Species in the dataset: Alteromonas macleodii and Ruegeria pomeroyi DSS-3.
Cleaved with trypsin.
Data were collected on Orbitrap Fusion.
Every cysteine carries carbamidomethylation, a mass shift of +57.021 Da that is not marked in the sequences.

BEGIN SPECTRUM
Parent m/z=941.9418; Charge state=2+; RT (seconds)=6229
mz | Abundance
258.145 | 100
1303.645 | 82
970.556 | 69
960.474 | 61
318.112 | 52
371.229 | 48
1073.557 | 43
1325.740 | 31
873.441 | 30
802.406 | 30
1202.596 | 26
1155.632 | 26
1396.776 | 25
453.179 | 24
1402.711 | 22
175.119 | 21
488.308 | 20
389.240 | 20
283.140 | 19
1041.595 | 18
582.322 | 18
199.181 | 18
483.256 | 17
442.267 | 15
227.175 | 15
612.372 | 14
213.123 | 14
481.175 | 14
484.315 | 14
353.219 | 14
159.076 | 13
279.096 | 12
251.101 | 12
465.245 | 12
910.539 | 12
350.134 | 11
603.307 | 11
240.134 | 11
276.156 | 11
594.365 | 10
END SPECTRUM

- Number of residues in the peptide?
  The peptide is 17 residues long.

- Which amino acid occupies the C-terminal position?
  The residue is arginine (R).

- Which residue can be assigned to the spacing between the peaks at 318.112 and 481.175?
  The two peaks differ by 163.063; this matches tyrosine (Y), residue mass 163.063.

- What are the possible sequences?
  - MADYVTELSAAQAEVER, high

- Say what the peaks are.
  1303.645: y12, 960.474: y9, 318.112: b3, 1073.557: y10, 873.441: y8, 802.406: y7, 1202.596: y11, 453.179: a4, 1402.711: y13, 175.119: y1, 481.175: b4, 350.134: int. ADY, 603.307: y5
Likely co-fragmented peptide: SAVLLAGLNAPGQTVVIEK, 2+, precursor 940.54. Ions: 159.076: b2, 258.145: b3, 276.156: y2, 371.229: b4, 389.240: y3, 484.315: b5, 488.308: y4, 612.372: b7, 910.539: b10, 970.556: y9, 1041.595: y10, 1155.632: y11, 1325.740: y13, 1396.776: y14